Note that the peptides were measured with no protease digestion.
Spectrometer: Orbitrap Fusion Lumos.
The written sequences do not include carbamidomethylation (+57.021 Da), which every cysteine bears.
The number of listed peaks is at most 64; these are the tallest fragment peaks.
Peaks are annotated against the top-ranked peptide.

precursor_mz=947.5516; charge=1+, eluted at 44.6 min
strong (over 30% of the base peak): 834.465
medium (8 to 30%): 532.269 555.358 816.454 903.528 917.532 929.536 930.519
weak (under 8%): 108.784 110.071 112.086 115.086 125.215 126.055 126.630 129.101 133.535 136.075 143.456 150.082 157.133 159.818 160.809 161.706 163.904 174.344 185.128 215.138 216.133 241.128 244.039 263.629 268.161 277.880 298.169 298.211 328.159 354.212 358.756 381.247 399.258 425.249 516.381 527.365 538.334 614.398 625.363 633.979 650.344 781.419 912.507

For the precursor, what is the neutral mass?
946.544 Da, which is the difference m/z − 1.00728 multiplied by 1.

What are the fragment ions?
- 112.086: immonium R-NH3
- 157.133: a2+
- 185.128: b2+
- 215.138: LT internal
- 298.211: b3+
- 381.247: b4-H2O+
- 399.258: b4+
- 527.365: a5+
- 532.269: y5-NH3+
- 538.334: b5-NH3+
- 555.358: b5+
- 625.363: b6-NH3+
- 650.344: y6+
- 816.454: b8+
- 834.465: y8+
- 929.536: p-H2O+
- 930.519: p-NH3+

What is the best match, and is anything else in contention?
LALTRSSSL
Estimated confidence: 99%

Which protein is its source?
Cytohesin-interacting protein (CYTIP, O60759, Homo sapiens), residues 59 to 67.

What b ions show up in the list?
b2, b3, b4, b5 and b8.

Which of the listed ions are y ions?
y6 and y8.

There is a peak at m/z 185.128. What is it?
Assignment for m/z 185.128: b2+, i.e. the first 2 residues (LA), charge 1+.